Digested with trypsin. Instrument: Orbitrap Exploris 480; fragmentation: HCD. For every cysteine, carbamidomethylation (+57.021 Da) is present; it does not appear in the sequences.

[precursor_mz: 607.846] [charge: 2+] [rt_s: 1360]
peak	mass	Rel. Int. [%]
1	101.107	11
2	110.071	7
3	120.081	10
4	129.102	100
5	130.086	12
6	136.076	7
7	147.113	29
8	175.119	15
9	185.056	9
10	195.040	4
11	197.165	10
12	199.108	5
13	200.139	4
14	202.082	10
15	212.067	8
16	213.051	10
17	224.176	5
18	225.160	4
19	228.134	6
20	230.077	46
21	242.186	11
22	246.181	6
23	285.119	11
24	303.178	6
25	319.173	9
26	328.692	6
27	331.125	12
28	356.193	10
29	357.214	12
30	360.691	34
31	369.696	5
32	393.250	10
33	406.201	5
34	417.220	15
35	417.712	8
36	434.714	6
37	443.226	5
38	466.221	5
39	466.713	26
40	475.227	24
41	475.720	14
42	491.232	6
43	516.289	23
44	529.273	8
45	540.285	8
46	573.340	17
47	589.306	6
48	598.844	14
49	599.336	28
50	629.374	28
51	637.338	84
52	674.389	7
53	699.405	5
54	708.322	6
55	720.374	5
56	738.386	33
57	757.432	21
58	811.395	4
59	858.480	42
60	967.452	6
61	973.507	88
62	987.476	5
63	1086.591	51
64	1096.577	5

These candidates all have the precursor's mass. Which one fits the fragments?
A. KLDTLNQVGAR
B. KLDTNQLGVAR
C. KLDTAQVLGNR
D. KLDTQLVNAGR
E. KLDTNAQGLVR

D
The counts of b and y ions that match are 8 for A, 7 for B, 7 for C, 12 for D and 7 for E.

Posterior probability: 99%
Fragment assignments:
101.107 a1
175.119 y1
224.176 b2-H2O
225.160 b2-NH3
242.186 b2
303.178 y3
357.214 b3
417.220 y4
516.289 y5
598.844 p-H2O^2
599.336 p-NH3^2
629.374 y6
699.405 b6
757.432 y7
858.480 y8
973.507 y9
1086.591 y10